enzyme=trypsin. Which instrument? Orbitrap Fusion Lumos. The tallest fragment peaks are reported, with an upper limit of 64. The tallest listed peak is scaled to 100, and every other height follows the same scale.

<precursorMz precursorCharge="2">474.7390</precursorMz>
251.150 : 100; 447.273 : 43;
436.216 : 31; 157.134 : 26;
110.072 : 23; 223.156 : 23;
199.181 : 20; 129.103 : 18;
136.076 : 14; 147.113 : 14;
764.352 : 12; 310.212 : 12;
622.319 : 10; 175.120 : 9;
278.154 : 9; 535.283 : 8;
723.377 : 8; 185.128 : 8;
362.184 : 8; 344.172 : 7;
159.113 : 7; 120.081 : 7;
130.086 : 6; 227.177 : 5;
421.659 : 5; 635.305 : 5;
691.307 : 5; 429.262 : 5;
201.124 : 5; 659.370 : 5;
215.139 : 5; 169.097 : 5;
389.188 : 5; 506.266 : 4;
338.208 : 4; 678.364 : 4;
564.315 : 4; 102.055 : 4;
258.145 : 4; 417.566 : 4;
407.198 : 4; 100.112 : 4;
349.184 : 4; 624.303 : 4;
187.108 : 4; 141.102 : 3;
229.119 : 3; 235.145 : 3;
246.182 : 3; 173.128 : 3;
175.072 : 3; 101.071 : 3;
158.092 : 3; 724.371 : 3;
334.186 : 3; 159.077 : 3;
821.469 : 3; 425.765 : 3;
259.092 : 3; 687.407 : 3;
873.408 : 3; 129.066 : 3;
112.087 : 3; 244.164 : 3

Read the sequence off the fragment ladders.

Neutral precursor mass: 947.463 Da, from m/z 474.7390 at charge 2+.

y ladder as read from the C-terminus, with water plus a proton (19.018) as the base:
y1 147.113: +128.095 = K
y2 278.154: +131.041 = M
y3 407.198: +129.044 = E
y4 506.266: +99.068 = V
y5 635.305: +129.039 = E
y6 764.352: +129.047 = E
Between the last y ion and the whole peptide (MH+): 184.12 = a gap that could be A + L/I

What the steps support is {184.12}EEVEMK; they leave the rest open.

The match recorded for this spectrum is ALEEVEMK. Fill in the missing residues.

184.12 Da is AL, whose residues add up to 184.121.
Calculated mass 947.463 Da; observed 947.463 Da.

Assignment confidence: 0.99
Assigned peaks:
- immonium E, 102.06
- y1-18, 129.10
- y1-17, 130.09
- y1, 147.11
- a2, 157.13
- b2, 185.13
- y2, 278.15
- y3-18, 389.19
- y3, 407.20
- y4, 506.27
- y5, 635.31
- y6, 764.35